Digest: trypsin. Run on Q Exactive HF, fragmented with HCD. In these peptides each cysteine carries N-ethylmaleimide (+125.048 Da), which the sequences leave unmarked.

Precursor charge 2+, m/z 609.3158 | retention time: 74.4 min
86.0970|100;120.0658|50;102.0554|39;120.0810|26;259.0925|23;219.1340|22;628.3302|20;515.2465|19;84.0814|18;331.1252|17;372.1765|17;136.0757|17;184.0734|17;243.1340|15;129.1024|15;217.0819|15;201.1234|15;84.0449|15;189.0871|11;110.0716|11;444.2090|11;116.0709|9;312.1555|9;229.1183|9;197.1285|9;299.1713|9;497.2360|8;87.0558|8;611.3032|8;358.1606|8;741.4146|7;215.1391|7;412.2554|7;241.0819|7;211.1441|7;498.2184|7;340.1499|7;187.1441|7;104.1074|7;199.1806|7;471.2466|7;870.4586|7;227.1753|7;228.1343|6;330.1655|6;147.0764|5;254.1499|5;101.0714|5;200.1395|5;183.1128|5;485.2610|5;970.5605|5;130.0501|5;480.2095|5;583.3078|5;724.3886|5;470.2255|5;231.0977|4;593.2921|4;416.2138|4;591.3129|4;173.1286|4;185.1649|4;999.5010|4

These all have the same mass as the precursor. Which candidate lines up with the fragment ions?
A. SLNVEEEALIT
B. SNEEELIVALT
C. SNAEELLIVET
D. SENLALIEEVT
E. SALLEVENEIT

It is D, SENLALIEEVT. Matched b and y ions by option: 2 for A, 2 for B, 2 for C, 10 for D and 1 for E.

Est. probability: 99%
Assignments: 84.0449 -> imm. E-H2O; 86.0970 -> imm. L/I; 87.0558 -> imm. N; 102.0554 -> y1-H2O; 120.0658 -> y1; 189.0871 -> a2; 199.1806 -> int. LI-CO; 200.1395 -> int. NL-CO; 201.1234 -> y2-H2O; 215.1391 -> int. IE-CO; 217.0819 -> b2; 219.1340 -> y2; 227.1753 -> int. LI; 228.1343 -> int. NL; 229.1183 -> int. EV; 231.0977 -> int. EE-CO; 241.0819 -> int. EE-H2O; 243.1340 -> int. IE; 259.0925 -> int. EE; 299.1713 -> int. NLA; 330.1655 -> y3-H2O; 331.1252 -> b3; 340.1499 -> int. EEV-H2O; 358.1606 -> int. EEV; 372.1765 -> int. IEE; 412.2554 -> int. NLAL; 416.2138 -> a4; 444.2090 -> b4; 471.2466 -> int. IEEV; 485.2610 -> int. LIEE; 497.2360 -> b5-H2O; 498.2184 -> b5-NH3; 515.2465 -> b5; 611.3032 -> b6-NH3; 628.3302 -> b6; 724.3886 -> b7-NH3; 741.4146 -> b7; 870.4586 -> b8; 999.5010 -> b9